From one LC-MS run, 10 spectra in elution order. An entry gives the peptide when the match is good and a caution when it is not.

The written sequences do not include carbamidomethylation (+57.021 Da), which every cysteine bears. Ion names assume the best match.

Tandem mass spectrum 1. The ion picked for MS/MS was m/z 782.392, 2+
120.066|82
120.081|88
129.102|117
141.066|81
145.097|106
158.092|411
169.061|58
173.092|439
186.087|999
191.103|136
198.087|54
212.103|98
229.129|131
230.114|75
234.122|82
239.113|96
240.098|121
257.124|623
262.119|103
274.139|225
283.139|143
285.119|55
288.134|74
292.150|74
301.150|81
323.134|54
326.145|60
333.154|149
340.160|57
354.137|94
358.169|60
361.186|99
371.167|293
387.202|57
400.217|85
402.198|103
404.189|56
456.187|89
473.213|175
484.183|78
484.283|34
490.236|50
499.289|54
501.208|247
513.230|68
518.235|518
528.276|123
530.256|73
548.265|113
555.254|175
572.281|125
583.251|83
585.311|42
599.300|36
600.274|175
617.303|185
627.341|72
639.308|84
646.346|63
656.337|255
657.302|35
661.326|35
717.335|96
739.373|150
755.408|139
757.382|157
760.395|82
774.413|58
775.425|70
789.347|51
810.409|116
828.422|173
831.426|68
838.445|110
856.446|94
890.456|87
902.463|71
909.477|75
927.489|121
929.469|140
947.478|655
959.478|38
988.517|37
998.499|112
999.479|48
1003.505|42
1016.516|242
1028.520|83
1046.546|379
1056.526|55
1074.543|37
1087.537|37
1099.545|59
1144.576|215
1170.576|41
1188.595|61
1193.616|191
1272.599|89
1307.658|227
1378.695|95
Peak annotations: 186.087 -> b2, 947.478 -> y10, 257.124 -> b3, 518.235 -> b5, 173.092 -> y2-H2O, 158.092 -> a2, 1046.546 -> y11, 371.167 -> b4, 501.208 -> b5-NH3, 1016.516 -> b10, 1307.658 -> y13, 274.139 -> y3-H2O, 1144.576 -> b11, 1193.616 -> y12, 617.303 -> b6, 600.274 -> b6-NH3, 333.154 -> int ANF, 929.469 -> y10-H2O, 191.103 -> y2, 229.129 -> a3, 240.098 -> b3-NH3, 548.265 -> y6, 998.499 -> b10-H2O, 402.198 -> y5-H2O, 262.119 -> int NF, 361.186 -> int NFV, 212.103 -> int GAT-H2O, 239.113 -> b3-H2O, 1378.695 -> y14, 354.137 -> b4-NH3, 120.081 -> imm(F), 890.456 -> y9, 400.217 -> int VGDK, 120.066 -> y1, 234.122 -> int NF-CO, 301.150 -> int GDK, 230.114 -> int GAT, 292.150 -> y3, 530.256 -> y6-H2O, 775.425 -> y8, 358.169 -> int QGAT, 169.061 -> b2-NH3, 789.347 -> b8, 490.236 -> a5, 988.517 -> a10, 657.302 -> b7-NH3
What it could be:
  NAANFVGDKVQGATAT (confidence 99%)
Monoisotopic mass: 1562.7689 Da
Share of listed intensity explained: 65%
Source protein: Glucose-repressible protein (SMACR_02601, A0A8S9A659)

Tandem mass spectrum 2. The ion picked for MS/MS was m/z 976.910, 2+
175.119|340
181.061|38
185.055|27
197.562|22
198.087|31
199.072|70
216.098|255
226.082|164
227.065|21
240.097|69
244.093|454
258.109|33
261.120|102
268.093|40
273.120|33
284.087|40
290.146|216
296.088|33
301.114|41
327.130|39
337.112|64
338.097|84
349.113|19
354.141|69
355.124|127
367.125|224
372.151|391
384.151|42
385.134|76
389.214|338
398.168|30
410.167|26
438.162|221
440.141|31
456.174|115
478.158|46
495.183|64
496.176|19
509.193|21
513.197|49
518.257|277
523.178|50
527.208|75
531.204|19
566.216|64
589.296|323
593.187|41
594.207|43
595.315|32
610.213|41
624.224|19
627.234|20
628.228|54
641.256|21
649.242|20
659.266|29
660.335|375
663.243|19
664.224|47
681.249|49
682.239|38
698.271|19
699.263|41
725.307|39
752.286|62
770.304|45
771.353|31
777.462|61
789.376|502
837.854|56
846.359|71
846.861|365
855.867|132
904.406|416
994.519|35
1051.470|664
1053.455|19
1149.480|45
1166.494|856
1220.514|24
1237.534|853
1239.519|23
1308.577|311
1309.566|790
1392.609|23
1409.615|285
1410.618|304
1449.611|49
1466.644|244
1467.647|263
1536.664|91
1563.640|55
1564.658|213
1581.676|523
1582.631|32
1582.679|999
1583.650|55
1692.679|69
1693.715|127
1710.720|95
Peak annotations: 1166.494 -> y10, 1237.534 -> y11, 1051.470 -> y9, 1581.676 -> y15, 789.376 -> y7, 244.093 -> b2, 904.406 -> y8, 372.151 -> b3, 660.335 -> y6, 846.861 -> y16-NH3++, 175.119 -> y1, 389.214 -> y3, 589.296 -> y5, 1308.577 -> y12, 1410.618 -> y13 13C, 1409.615 -> y13, 518.257 -> y4, 1467.647 -> y14 13C, 216.098 -> a2, 1466.644 -> y14, 290.146 -> y2, 1564.658 -> y15-NH3, 226.082 -> b2-H2O, 355.124 -> b3-NH3, 846.359 -> y16-H2O++, 354.141 -> b3-H2O, 1692.679 -> y16-NH3, 240.097 -> int EQ-H2O, 1563.640 -> y15-H2O, 628.228 -> b6-NH3, 1449.611 -> y14-NH3, 770.304 -> b8-NH3, 1149.480 -> y10-NH3, 699.263 -> b7-NH3, 301.114 -> int QN(deam)G, 725.307 -> y14-NH3++, 273.120 -> y2-NH3, 258.109 -> int EQ, 771.353 -> y7-H2O, 1220.514 -> y11-NH3, 1392.609 -> y13-NH3, 227.065 -> b2-NH3, 627.234 -> b6-H2O, 698.271 -> b7-H2O
What it could be:
  NEQN(deam)GTAADFDEAAEVDR (confidence 98%)
Monoisotopic mass: 1951.8032 Da
Share of listed intensity explained: 68%
Source protein: ethanolamine kinase (SMACR_04292, A0A8S9A210)

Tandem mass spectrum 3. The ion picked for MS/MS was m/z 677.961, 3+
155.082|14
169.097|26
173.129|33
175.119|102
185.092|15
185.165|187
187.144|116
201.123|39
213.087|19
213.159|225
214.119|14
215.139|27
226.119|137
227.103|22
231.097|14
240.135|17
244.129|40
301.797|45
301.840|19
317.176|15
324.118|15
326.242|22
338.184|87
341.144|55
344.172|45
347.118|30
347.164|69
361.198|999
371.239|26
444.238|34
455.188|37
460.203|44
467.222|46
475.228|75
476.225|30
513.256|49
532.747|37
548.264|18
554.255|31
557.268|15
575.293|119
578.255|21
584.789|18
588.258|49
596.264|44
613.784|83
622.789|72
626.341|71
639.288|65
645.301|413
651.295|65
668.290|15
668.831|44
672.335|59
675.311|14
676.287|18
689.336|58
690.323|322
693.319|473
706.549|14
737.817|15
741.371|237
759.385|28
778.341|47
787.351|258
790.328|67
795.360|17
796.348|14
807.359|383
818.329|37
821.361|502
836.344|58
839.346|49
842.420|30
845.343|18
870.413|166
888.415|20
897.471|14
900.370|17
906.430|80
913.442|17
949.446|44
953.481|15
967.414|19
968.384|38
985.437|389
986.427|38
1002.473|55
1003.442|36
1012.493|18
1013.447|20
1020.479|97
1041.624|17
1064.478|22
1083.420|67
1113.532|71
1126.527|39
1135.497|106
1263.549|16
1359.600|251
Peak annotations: 361.198 -> y2, 821.361 -> y6, 645.301 -> parent-H3PO4+++, 985.437 -> b9-H3PO4, 690.323 -> y5, 787.351 -> b14-H3PO4++, 1359.600 -> b12-H3PO4, 741.371 -> b7-H3PO4, 870.413 -> b8-H3PO4, 575.293 -> y4, 175.119 -> y1, 475.228 -> y7++, 622.789 -> b11-H3PO4++, 1113.532 -> b10-H3PO4, 626.341 -> b6-H3PO4, 1083.420 -> b9, 836.344 -> b14++, 839.346 -> b7, 588.258 -> y9-H2O++, 513.256 -> b5-H3PO4, 344.172 -> y2-NH3, 949.446 -> y7, 244.129 -> int DK, 968.384 -> b8, 532.747 -> y8++, 444.238 -> b4, 476.225 -> y3, 1064.478 -> y8, 795.360 -> y13-H3PO4++, 317.176 -> a3, 557.268 -> b10-H3PO4++
What it could be:
  MGRVS(ph)LDEDKMDVDWR (confidence 98%)
Monoisotopic mass: 2030.8591 Da
Share of listed intensity explained: 56%
Source protein: UBA domain-containing protein (SMACR_07551, A0A8S8ZZB0)

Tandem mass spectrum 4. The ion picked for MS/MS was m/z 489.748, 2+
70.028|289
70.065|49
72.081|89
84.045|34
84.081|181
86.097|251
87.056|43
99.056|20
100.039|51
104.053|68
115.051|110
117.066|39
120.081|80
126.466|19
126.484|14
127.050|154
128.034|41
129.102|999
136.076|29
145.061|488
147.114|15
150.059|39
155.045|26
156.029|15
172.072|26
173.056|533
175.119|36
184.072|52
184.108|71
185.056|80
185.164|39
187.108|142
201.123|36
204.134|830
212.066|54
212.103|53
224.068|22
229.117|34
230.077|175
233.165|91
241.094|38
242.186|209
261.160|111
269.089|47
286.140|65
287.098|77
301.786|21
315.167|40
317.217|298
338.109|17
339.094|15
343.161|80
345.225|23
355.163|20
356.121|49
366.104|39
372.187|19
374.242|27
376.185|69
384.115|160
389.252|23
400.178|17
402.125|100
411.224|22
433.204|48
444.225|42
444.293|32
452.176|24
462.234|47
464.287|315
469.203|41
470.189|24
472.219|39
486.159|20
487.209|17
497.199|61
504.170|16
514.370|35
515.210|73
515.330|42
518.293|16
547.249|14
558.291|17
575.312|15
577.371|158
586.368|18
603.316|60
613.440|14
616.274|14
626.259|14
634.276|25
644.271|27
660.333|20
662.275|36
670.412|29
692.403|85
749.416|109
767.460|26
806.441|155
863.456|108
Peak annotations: 204.134 -> y2, 173.056 -> b2, 145.061 -> a2, 464.287 -> y4, 317.217 -> y3, 86.097 -> imm(L/I), 242.186 -> int LK, 84.081 -> imm(K-NH3), 230.077 -> b3, 384.115 -> b5-H2O, 577.371 -> y5, 806.441 -> y8, 187.108 -> y2-NH3, 261.160 -> int LF, 115.051 -> int GG, 749.416 -> y7, 863.456 -> y9, 402.125 -> b5, 233.165 -> int LF-CO, 692.403 -> y6, 343.161 -> int GGDL, 120.081 -> imm(F), 287.098 -> b4, 515.210 -> b6, 376.185 -> int DLF, 286.140 -> int GDL, 497.199 -> b6-H2O, 212.066 -> b3-H2O, 269.089 -> b4-H2O, 87.056 -> int GG-CO, 662.275 -> b7, 201.123 -> int DL-CO, 229.117 -> int DL, 644.271 -> b7-H2O, 374.242 -> int LFL, 172.072 -> int GGG, 155.045 -> b2-H2O, 389.252 -> int FLK, 156.029 -> b2-NH3
What it could be:
  N(deam)GGGDLFLKG (confidence 99%)
Monoisotopic mass: 977.4818 Da
Share of listed intensity explained: 62%
Source protein: ubiquitinyl hydrolase 1 (SMACR_02643, A0A8S9A397)

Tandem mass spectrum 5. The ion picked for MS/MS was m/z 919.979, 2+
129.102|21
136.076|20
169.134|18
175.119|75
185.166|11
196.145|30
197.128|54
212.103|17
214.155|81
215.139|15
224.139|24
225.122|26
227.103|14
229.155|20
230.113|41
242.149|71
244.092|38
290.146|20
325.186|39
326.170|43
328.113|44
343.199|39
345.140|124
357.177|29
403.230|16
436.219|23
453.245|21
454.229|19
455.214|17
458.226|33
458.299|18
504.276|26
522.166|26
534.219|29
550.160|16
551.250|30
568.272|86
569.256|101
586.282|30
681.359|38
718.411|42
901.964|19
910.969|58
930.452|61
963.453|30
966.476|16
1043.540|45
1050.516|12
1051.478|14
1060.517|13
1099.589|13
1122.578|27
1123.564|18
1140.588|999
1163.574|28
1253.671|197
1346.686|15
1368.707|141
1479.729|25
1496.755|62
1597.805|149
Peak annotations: 1140.588 -> y10, 1253.671 -> y11, 1597.805 -> y14, 1368.707 -> y12, 345.140 -> int TQD, 569.256 -> b5-NH3, 568.272 -> b5-H2O, 214.155 -> a2, 175.119 -> y1, 242.149 -> b2, 1496.755 -> y13, 930.452 -> y8, 910.969 -> parent-H2O++, 197.128 -> int LT-H2O, 1043.540 -> y9, 326.170 -> b3-NH3, 718.411 -> y6, 230.113 -> int TQ, 343.199 -> b3, 325.186 -> b3-H2O, 681.359 -> b6-H2O, 244.092 -> int QD, 458.226 -> int LTQD, 586.282 -> b5, 357.177 -> int QDL, 1122.578 -> y10-H2O, 504.276 -> y4, 225.122 -> b2-NH3, 1479.729 -> y13-NH3, 224.139 -> b2-H2O, 453.245 -> b4-H2O, 290.146 -> y2, 454.229 -> b4-NH3, 1123.564 -> y10-NH3, 212.103 -> int TQ-H2O, 403.230 -> y3, 215.139 -> int LT
What it could be:
  QLTQDLPID(-h2o)DTLTLDR (confidence 45%)
  QLTQDLPIDD(-h2o)TLTLDR (confidence 45%)
Source protein: Alkaline phosphatase (SMACR_01952, A0A8S8ZLL2)

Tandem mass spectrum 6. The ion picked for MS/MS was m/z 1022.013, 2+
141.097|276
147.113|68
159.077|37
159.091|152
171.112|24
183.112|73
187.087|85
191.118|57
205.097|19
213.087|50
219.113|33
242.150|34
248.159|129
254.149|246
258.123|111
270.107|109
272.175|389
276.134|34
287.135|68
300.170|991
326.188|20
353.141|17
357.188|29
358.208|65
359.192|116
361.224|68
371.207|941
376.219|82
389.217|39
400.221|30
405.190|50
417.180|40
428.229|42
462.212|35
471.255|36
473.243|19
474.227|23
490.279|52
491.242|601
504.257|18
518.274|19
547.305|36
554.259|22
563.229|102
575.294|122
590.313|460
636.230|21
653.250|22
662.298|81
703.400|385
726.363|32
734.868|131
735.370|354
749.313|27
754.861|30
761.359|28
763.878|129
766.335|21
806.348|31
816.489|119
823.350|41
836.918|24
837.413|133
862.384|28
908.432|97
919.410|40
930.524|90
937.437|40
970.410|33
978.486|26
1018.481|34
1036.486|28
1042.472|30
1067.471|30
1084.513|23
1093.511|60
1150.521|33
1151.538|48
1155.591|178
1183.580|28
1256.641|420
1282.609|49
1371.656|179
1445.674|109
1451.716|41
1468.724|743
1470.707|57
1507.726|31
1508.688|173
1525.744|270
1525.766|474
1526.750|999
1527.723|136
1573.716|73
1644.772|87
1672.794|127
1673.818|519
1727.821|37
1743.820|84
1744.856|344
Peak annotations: 300.170 -> b2, 371.207 -> b3, 1468.724 -> y14, 491.242 -> y4, 590.313 -> y5, 1256.641 -> y12, 272.175 -> a2, 703.400 -> y6, 1525.744 -> y15, 1371.656 -> y13, 1155.591 -> y11, 159.091 -> imm(W), 734.868 -> y14++, 248.159 -> y2, 1672.794 -> y16, 575.294 -> b5, 816.489 -> y7, 359.192 -> y3-NH3, 258.123 -> int WA, 270.107 -> int GPD, 930.524 -> y8, 1743.820 -> y17, 376.219 -> y3, 147.113 -> y1, 358.208 -> y3-H2O, 191.118 -> int AF-CO, 490.279 -> a4, 213.087 -> int PD, 405.190 -> int WAF, 1451.716 -> y14-NH3, 547.305 -> a5, 462.212 -> int WAFG, 276.134 -> int AFG, 219.113 -> int AF, 726.363 -> y14-NH3++, 1507.726 -> y15-H2O, 754.861 -> y15-NH3++, 1042.472 -> b10, 836.918 -> y16++, 474.227 -> y4-NH3, 473.243 -> y4-H2O, 518.274 -> b4, 205.097 -> int FG
What it could be:
  IWAFGPDTN(-nh3)GANLLVDQTK (confidence 70%)
  none of these (confidence 30%)

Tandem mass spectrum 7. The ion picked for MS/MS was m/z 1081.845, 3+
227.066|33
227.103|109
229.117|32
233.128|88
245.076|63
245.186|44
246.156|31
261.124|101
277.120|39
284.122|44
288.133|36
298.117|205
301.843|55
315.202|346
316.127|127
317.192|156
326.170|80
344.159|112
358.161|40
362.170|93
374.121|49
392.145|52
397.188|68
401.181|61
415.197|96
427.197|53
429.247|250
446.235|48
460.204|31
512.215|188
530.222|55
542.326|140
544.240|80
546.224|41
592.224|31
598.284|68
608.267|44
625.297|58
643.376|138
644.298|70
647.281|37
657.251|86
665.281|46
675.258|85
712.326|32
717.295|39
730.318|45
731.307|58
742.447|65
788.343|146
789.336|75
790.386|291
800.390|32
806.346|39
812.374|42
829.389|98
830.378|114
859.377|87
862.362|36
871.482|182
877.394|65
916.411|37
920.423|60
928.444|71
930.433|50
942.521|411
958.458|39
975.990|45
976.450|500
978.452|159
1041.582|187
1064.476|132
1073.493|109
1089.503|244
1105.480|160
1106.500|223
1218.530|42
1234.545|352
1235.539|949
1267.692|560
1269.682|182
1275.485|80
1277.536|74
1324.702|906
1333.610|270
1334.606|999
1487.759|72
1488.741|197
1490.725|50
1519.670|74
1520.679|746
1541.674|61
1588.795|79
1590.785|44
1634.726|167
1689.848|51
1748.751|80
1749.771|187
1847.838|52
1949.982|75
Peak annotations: 1324.702 -> y13, 1267.692 -> y12, 942.521 -> y9, 315.202 -> y3, 429.247 -> y4, 1041.582 -> y10, 871.482 -> y8, 788.343 -> b7-H2O, 542.326 -> y5, 643.376 -> y6, 344.159 -> int PYT-H2O, 362.170 -> int PYT, 859.377 -> b8-H2O, 675.258 -> b6-H2O, 326.170 -> int PEV, 1588.795 -> y15, 1949.982 -> y18, 1487.759 -> y14, 877.394 -> b8, 742.447 -> y7, 245.076 -> b2, 392.145 -> int DEF, 1689.848 -> y16, 374.121 -> b3, 284.122 -> int GPE, 806.346 -> b7, 916.411 -> b9-H2O, 227.066 -> b2-H2O, 592.224 -> b5
What it could be:
  EDEFATLAGDSSAPYTTYGPEVAEVTINPAK (confidence 99%)
Monoisotopic mass: 3242.5143 Da
Share of listed intensity explained: 32%
Source protein: Elongation factor 1-beta (SMACR_07431, A0A8S8ZQ80)

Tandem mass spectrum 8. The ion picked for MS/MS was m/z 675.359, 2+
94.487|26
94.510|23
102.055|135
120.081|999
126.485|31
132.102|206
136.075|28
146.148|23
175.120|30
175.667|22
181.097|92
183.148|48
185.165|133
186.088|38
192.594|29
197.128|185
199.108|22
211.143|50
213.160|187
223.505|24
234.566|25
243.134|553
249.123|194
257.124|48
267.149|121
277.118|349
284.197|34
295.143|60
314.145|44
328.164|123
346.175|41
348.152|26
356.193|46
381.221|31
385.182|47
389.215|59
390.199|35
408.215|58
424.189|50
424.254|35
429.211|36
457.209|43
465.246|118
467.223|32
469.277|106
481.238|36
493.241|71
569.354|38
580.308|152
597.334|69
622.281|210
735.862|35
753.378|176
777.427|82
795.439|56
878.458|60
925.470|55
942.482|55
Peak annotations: 120.081 -> imm(F), 243.134 -> y2-H2O, 277.118 -> int FE, 132.102 -> y1, 249.123 -> int TF, 213.160 -> b2, 753.378 -> y6, 580.308 -> b6-NH3, 102.055 -> imm(E), 185.165 -> a2, 328.164 -> int PTF-H2O, 267.149 -> int FF-CO, 469.277 -> b5, 181.097 -> int PT-H2O, 777.427 -> b8-H2O, 493.241 -> int PTFF, 597.334 -> b6, 295.143 -> int FF, 408.215 -> y3, 795.439 -> b8, 925.470 -> b9-NH3, 424.189 -> int FFE, 257.124 -> int ANA, 385.182 -> int ANAQ, 356.193 -> int VANA, 314.145 -> int NAQ, 346.175 -> int PTF, 186.088 -> int AN, 390.199 -> y3-H2O, 284.197 -> b3, 199.108 -> int PT
What it could be:
  LVANAQPTFFEL (confidence 99%)
Monoisotopic mass: 1348.7027 Da
Share of listed intensity explained: 76%
Source protein: Importin N-terminal domain-containing protein (SMACR_02551, A0A8S8ZGY0)

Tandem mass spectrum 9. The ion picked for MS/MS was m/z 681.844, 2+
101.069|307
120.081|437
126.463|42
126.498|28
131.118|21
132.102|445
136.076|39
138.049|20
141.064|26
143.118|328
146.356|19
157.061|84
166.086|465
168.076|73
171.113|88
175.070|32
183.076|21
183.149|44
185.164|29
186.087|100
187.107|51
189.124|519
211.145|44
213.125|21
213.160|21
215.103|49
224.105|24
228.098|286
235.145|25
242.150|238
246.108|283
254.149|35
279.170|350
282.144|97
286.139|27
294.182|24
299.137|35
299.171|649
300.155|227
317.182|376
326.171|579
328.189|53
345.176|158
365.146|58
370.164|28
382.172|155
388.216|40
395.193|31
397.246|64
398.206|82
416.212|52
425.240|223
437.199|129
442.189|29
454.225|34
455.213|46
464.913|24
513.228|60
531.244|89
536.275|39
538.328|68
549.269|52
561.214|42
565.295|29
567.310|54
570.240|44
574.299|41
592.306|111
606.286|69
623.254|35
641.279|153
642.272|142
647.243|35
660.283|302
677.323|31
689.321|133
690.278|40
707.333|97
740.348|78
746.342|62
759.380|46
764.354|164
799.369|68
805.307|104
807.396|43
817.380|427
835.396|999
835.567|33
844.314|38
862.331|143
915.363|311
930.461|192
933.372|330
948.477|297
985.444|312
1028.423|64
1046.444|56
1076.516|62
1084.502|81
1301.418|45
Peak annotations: 326.171 -> int PID, 166.086 -> y1, 120.081 -> imm(F), 317.182 -> a4, 279.170 -> y2, 985.444 -> b10, 660.283 -> b7, 228.098 -> b3-H2O, 246.108 -> b3, 242.150 -> int AVA, 425.240 -> int PIDV, 345.176 -> b4, 642.272 -> b7-H2O, 531.244 -> b6, 157.061 -> b2-H2O, 398.206 -> b5-H2O, 1084.502 -> b11, 513.228 -> b6-H2O, 328.189 -> int IDV, 416.212 -> b5, 455.213 -> int DEPI, 388.216 -> a5, 175.070 -> b2, 286.139 -> int VAD
What it could be:
  SSAVADEPIDVLF (confidence 99%)
Monoisotopic mass: 1361.6715 Da
Share of listed intensity explained: 36%
Source protein: DJ-1/PfpI domain-containing protein (SMACR_00892, A0A8S8ZPG9)

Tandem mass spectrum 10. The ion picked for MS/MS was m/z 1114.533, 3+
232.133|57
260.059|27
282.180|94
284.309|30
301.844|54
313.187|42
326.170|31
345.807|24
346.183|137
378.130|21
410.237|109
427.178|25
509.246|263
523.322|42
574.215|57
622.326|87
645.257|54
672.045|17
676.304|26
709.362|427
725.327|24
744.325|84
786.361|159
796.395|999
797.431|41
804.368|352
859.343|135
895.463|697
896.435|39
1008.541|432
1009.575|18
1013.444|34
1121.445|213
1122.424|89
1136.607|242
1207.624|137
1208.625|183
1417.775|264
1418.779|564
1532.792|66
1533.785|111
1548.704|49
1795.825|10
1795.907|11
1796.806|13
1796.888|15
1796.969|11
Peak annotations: 796.395 -> y7, 895.463 -> y8, 1008.541 -> y9, 709.362 -> y6, 804.368 -> b8, 1417.775 -> y13, 509.246 -> y4, 1136.607 -> y10, 1208.625 -> y11 13C, 786.361 -> b8-H2O, 346.183 -> y3, 1207.624 -> y11, 1533.785 -> y14 13C, 410.237 -> int PLAQ, 282.180 -> int PLA, 622.326 -> y5, 1532.792 -> y14, 574.215 -> int PEAEM(ox), 645.257 -> int PEAEM(ox)A, 313.187 -> int LAQ, 523.322 -> int PLAQL, 1013.444 -> b10-NH3, 326.170 -> int DPL, 676.304 -> b7, 427.178 -> int PEAE, 378.130 -> int DFD
What it could be:
  TLGSSTEQPEAEM(ox)AVDFDPLAQLVSSLYNGR (confidence 90%)
Monoisotopic mass: 3340.5769 Da
Share of listed intensity explained: 77%
Source protein: PCI domain-containing protein (SMACR_06143, A0A8S8ZEF2)

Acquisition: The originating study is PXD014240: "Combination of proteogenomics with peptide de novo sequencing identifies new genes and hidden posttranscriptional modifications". The origin of the sample is Sordaria macrospora. Sample details: strain: R19027 (wild type); genotype: wild type; genome: PRJNA391581; material: mycelium; time: 7 days; medium: BMM liquid medium; method: trypsin digestion, pH 8. The peptides come from proteins digested with trypsin.